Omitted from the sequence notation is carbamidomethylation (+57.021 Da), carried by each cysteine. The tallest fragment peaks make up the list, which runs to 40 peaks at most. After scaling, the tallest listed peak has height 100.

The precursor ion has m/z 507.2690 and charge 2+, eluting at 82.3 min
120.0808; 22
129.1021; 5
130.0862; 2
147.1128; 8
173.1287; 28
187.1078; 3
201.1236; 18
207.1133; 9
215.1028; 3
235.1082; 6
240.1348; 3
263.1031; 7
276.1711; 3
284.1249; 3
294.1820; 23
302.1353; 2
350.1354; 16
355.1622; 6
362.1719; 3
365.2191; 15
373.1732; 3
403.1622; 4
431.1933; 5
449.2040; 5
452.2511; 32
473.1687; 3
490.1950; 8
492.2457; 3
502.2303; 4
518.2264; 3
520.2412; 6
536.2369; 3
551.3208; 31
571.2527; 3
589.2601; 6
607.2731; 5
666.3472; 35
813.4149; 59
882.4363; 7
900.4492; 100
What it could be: {"ISFDVSAFK": "99%"}
Calculated mass: 1012.5229 Da
Bonds covered: 8 of 8
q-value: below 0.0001
Residues whose order the peaks leave open: none
Assignments:
ion	m/z
y1	147.11
y2	294.18
y3	365.22
y4	452.25
y5	551.32
y6	666.35
y7	813.41
y8	900.45
b2	201.12
y1-H2O	129.10
y1-NH3	130.09
y2-H2O	276.17
y8-H2O	882.44
a2	173.13
int(VS)	187.11
int(SF-CO)	207.11
int(DV)	215.10
int(SF)	235.11
int(FD)	263.10
int(DVS-H2O)	284.12
int(DVS)	302.14
int(SFD)	350.14
int(FDV)	362.17
int(DVSA)	373.17
int(SFDV)	449.20
Imm-F	120.08

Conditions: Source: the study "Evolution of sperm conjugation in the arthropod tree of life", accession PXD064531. The digestion used trypsin. Which instrument? Orbitrap Fusion Lumos.